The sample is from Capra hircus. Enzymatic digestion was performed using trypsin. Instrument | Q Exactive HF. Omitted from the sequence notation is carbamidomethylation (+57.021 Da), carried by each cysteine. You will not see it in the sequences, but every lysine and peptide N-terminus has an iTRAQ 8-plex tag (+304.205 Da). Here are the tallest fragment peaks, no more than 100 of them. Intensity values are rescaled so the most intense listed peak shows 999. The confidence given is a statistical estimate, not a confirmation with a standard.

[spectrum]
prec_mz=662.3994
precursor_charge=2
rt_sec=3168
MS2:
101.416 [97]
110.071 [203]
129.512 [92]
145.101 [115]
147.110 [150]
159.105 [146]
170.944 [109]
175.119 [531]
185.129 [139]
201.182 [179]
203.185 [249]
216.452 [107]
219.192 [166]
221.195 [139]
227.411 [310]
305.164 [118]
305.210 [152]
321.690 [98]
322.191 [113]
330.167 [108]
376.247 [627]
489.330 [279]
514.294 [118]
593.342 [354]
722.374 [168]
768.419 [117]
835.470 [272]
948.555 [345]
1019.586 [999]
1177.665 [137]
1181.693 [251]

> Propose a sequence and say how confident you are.
* AILESIAFR 0.99

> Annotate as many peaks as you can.
175.119	y1
322.191	y2
593.342	y5
722.374	y6
835.470	y7
948.555	y8
376.247	b1
489.330	b2
305.164	y2-NH3
185.129	IA internal
330.167	LES internal

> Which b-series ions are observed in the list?
b1 and b2.